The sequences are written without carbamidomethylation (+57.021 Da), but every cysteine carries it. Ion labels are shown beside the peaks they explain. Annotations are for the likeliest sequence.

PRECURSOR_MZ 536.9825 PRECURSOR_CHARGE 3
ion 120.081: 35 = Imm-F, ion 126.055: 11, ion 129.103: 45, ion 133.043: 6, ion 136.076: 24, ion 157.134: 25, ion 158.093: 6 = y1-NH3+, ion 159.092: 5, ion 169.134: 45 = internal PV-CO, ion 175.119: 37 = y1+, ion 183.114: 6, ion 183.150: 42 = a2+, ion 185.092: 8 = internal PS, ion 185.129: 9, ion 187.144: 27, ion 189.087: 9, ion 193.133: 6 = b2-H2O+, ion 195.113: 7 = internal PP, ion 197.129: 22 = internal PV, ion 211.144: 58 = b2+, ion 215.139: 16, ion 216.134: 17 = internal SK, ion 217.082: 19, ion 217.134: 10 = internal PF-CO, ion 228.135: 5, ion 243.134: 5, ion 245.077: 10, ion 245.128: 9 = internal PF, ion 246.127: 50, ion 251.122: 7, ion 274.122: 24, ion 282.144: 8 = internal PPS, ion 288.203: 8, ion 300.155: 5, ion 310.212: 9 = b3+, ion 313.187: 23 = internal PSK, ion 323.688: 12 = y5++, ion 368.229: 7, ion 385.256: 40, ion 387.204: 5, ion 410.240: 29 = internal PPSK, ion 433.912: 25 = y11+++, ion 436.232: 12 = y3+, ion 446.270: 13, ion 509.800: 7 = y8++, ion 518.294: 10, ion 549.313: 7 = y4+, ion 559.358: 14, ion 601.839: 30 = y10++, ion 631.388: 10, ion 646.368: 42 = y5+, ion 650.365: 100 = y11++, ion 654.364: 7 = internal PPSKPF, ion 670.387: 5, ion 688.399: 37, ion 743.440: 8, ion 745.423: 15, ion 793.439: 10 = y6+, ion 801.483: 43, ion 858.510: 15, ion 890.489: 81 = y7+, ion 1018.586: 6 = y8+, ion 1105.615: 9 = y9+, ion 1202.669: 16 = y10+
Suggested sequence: LPVPPSKPFPLFNR (99%)
Modified residues: none
Chemical formula: C79H121N19O17
Calculated mass: 1607.9188 Da
Error: +4.3 ppm
Cleavages seen: 11 of 13
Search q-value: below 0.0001
Species: Mus musculus
Precursor neutral mass: 1607.926 Da
Looks chimeric with: CLIEILASR (2+, m/z 537.81): b2+ 274.122, b3+ 387.204, y4+ 446.270, y5+ 559.358, y6+ 688.399, y7+ 801.483

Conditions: Taxonomy: Mus musculus. The sample: strain: GAN-KP gastric cancer cells; material: extracellular vesicles from conditioned medium. Digestion enzyme: trypsin. Which instrument? Q Exactive.